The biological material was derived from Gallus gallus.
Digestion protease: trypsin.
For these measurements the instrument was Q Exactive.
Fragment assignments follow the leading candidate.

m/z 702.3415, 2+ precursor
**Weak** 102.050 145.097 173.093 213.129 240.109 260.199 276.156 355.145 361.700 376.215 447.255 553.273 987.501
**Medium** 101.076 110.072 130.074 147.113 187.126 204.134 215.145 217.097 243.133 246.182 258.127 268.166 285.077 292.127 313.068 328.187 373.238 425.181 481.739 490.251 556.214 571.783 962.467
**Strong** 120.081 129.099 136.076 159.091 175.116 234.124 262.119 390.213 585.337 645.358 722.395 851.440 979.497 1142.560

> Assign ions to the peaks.
- y5, 585.337
- a2, 234.124
- y6, 722.395
- immonium Y, 136.076
- y9, 1142.560
- y8, 979.497
- y7, 851.440
- b2, 262.119
- immonium F, 120.081
- y9(2+), 571.783
- immonium H, 110.072
- b3, 425.181
- YQ internal, 292.127
- y8-NH3, 962.467
- y8-NH3(2+), 481.739
- y8(2+), 490.251
- y6(2+), 361.700

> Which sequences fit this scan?
NFYQEHPDVVR
Reliability: 99%
Other possibilities: none

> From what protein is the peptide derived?
Probable ATP-dependent RNA helicase DDX5 (DDX5, A0A3S5ZPN3), residues 53 to 63 (shared; other genes: 1).

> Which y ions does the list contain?
y5, y6, y7, y8 and y9.

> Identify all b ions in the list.
b2 and b3.

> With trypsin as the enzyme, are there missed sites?
No.